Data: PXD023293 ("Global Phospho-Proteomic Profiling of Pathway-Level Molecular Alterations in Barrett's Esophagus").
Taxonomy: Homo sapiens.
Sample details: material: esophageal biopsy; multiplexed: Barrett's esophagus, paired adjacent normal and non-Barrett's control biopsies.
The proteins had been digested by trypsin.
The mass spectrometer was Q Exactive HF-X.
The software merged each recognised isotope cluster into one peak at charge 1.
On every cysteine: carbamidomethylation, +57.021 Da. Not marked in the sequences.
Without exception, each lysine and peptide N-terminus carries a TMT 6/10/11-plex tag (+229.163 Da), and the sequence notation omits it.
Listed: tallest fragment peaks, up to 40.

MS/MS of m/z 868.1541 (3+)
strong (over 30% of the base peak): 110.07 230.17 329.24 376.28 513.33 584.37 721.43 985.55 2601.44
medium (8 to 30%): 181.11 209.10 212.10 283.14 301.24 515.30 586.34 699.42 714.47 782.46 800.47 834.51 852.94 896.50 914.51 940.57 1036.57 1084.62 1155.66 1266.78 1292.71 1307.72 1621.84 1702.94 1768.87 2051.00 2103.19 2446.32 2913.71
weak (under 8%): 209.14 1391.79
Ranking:
1. NFEQVAFDETKNVFVK (0.60)
Measured neutral mass: 2601.440 Da
Peak identities: 230.17 [tag ion]; 376.28 [y1]